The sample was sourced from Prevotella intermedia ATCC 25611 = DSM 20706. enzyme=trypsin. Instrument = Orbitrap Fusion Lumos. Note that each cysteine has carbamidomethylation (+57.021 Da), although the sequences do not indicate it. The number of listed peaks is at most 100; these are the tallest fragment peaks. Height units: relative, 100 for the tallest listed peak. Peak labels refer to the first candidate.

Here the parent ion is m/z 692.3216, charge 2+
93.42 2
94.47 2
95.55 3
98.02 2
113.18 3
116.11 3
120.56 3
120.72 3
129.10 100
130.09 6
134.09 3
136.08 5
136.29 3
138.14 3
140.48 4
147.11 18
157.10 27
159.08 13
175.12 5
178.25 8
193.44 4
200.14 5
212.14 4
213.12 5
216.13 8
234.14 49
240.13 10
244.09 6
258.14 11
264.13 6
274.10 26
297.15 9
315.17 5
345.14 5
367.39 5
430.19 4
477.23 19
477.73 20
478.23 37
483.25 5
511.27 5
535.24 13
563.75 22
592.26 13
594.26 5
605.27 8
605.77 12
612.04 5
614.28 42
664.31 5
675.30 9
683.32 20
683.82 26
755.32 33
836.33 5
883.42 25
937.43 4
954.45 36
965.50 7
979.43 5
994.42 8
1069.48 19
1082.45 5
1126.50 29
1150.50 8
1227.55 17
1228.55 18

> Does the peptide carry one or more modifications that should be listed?
Yes, the peptide bears deamidation on N5.

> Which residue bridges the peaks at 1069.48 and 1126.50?
It works out to 57.02, which fits glycine (G) (residue mass 57.02).

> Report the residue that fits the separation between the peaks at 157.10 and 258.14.
Taking the difference yields 101.04, in agreement with threonine (T), residue mass 101.05.

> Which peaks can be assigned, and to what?
y1 = 147.11, y2 = 234.14, y4 = 477.23, y5 = 592.26, y6 = 755.32, y7 = 883.42, y8 = 954.45, y8 2+ = 477.73, y9 = 1069.48, y9 2+ = 535.24, y10 = 1126.50, y10 2+ = 563.75, y11 = 1227.55, y11 2+ = 614.28, b2 = 157.10, b3 = 258.14, b4 = 315.17, b5 = 430.19, b11 = 1150.50, y1-NH3 = 130.09, y2-H2O = 216.13, y8-NH3 = 937.43, y11-H2O 2+ = 605.27, b3-H2O = 240.13, b4-H2O = 297.15, a2 = 129.10, prec-H2O 2+ = 683.32, int. TG = 159.08, int. AK = 200.14, int. NE = 244.09, int. TGN[+0.9840] = 274.10, int. TGN[+0.9840]A = 345.14, int. N[+0.9840]AKY = 478.23, immonium Y = 136.08, prec-H2O 2+ M+1 = 683.82, y11 M+1 = 1228.55

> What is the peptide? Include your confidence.
1. GVTGN[+0.9840]AKYDNESK (99%)

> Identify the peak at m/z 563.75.
m/z 563.75, ion y10 2+, the last 10 residues (GNAKYDNESK), charge 2+.

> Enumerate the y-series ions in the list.
y1, y2, y4, y5, y6, y7, y8, y9, y10 and y11.

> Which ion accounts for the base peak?
Peak at m/z 129.10, assigned a2: the first 2 residues (GV), charge 1+, minus CO.

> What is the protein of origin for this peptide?
50S ribosomal protein L7/L12 (PIOMA14_I_0250, A0A0S3UH83), residues 52 to 64; number of other genes with the same peptide: 5.